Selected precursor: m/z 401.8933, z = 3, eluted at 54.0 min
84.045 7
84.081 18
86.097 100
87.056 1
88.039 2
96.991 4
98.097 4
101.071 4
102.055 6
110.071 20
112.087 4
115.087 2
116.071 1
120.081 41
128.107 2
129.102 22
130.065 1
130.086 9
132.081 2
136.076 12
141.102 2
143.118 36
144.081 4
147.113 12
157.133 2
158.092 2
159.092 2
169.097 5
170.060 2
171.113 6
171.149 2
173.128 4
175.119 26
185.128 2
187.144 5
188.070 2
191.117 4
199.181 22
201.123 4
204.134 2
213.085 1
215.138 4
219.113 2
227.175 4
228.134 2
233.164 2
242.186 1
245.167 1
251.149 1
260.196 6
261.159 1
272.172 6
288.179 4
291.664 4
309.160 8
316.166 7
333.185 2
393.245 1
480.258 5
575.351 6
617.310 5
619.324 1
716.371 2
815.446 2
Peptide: (+57.02)-LFAVVHFASR
Certainty: favoured, 70%
Runners-up: none found
Peak identities: imm. L/I = 86.097 | imm. H = 110.071 | imm. R-NH3 = 112.087 | imm. F = 120.081 | a1 = 143.118 | y1-NH3 = 158.092 | b1 = 171.113 | y1 = 175.119 | internal-FA-CO = 191.117 | internal-FA = 219.113 | y5^2 = 309.160 | y3-NH3 = 316.166 | y3 = 333.185 | y4 = 480.258 | y5 = 617.310 | y6 = 716.371 | y7 = 815.446

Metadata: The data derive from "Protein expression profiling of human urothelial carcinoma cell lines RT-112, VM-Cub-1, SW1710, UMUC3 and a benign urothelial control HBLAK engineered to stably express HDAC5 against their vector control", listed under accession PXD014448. The specimen is from Homo sapiens. Conditions of this sample: strain: VM-CUB-1; material: cultured cells; genotype: empty vector control; health: urothelial carcinoma; medium: DMEM GlutaMAX with 10% fetal calf serum. The digestion used trypsin. The fragmentation method was HCD, and the measurements were made on Q Exactive.